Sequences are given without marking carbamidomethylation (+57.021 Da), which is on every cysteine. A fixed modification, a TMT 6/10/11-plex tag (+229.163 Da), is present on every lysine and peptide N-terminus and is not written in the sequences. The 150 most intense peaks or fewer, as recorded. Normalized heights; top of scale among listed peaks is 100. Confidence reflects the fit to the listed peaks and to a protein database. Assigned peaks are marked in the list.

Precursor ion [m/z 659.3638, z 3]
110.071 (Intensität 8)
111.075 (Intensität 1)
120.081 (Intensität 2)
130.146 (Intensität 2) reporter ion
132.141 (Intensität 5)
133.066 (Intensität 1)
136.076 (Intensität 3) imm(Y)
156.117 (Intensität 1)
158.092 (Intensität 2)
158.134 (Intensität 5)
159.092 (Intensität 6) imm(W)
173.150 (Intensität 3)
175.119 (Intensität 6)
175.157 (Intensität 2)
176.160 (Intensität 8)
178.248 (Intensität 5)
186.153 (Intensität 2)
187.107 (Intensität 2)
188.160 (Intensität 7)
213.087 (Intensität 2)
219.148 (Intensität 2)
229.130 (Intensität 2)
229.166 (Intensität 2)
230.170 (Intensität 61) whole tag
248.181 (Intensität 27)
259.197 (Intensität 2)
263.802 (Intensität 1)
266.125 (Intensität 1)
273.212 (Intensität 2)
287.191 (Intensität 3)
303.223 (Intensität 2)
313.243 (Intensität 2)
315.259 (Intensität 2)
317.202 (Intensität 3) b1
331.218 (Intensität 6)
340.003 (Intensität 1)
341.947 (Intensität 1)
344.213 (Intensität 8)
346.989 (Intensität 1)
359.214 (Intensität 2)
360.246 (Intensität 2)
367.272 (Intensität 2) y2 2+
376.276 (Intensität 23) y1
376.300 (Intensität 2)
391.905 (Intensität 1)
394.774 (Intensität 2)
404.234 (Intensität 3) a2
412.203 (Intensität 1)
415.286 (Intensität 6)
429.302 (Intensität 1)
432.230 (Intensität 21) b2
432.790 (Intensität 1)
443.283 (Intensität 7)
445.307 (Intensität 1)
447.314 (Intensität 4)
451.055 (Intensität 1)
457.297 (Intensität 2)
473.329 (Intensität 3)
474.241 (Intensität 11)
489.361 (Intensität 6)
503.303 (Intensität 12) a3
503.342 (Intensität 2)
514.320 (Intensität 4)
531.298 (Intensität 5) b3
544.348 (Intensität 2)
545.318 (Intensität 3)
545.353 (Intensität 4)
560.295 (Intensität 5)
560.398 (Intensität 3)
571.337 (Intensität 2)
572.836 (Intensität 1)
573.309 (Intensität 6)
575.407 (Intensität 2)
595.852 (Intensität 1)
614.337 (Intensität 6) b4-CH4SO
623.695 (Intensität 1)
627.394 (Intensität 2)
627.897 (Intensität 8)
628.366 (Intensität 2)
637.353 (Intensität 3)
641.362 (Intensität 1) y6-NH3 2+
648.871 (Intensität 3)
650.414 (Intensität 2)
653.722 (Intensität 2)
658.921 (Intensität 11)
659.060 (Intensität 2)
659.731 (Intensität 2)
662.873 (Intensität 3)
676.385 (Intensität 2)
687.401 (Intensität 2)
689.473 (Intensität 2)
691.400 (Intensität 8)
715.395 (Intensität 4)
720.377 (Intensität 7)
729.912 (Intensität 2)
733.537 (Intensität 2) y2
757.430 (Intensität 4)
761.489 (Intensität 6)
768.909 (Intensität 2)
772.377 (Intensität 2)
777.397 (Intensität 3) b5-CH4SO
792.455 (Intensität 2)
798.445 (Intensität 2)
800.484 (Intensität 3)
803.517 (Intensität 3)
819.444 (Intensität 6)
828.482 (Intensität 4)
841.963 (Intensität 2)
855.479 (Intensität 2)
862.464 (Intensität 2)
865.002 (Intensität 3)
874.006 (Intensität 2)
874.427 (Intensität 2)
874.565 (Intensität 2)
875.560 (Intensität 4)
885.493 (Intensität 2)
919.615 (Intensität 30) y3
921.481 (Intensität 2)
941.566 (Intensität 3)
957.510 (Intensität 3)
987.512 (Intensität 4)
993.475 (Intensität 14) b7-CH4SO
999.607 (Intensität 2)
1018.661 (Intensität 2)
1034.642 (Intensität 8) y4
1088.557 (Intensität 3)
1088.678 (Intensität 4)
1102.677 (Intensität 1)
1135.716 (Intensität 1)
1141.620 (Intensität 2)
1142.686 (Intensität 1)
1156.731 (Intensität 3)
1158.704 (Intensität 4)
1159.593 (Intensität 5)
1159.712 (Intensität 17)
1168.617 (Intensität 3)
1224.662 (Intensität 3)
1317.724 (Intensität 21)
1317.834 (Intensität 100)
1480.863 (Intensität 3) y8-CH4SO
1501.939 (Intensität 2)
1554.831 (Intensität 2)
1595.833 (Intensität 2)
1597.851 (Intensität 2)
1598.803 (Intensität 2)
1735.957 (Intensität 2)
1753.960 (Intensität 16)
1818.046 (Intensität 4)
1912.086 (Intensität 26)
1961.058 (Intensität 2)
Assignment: SDVM(+15.99)YTDWKK
ID confidence: 0.99
PTMs: oxidation on M4
Molecular formula: C81[13C]12H145N16[15N]3O25S
Monoisotopic mass: 1975.0693 Da
Bonds covered: 7 of 9
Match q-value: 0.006
Taxon: Homo sapiens
Precursor neutral mass: 1975.070 Da
Order taken from the database: M4-T6

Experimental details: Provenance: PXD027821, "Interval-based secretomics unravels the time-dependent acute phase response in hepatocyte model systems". Species: Homo sapiens. Sample details: material: secretome (cell culture supernatant). Cleavage enzyme: trypsin. Instrument | Q Exactive.